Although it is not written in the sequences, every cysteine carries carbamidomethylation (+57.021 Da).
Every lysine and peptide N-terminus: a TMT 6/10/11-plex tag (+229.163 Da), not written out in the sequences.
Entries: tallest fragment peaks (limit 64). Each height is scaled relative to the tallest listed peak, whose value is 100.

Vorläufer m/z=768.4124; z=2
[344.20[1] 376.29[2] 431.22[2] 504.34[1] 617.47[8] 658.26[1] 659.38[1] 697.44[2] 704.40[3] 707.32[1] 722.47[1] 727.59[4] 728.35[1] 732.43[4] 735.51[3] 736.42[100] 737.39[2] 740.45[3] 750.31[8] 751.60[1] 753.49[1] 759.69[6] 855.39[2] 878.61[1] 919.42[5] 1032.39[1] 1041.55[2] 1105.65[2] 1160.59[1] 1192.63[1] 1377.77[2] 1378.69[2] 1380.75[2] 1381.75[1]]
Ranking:
  NSPM[Oxidation]EDLGAK	secure
Modified residues: oxidation on M4; Molecular formula: C59[13C]8H112N14[15N]2O22S; Calculated monoisotopic mass: 1534.8067 Da; Share of listed intensity explained: 15%; Backbone bonds with an ion: 4 of 9; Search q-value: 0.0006; Observed mass: 1534.810 Da; Stretches of unproven order: N1-E5, G8-A9
Peak annotations: 376.29 -> y1, 504.34 -> y3, 617.47 -> y4, 732.43 -> y5, 919.42 -> b6, 1160.59 -> b9, 759.69 -> precursor-H2O++

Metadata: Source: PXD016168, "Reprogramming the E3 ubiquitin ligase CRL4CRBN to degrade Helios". Sample organism: Homo sapiens. Sample details: run type: fraction series; strain: Jurkat; material: cells; health: T-cell acute lymphoblastic leukemia cell line; time: 4 hours; tmt channels: vehicle (DMSO) x3, ALV1 1 µM, ALV2 1 µM; fraction: 9. Digestion was done with trypsin. The spectra come from Orbitrap Fusion Lumos, and fragmentation was by CID. Fragments were measured at unit resolution, so match them within 0.5 m/z.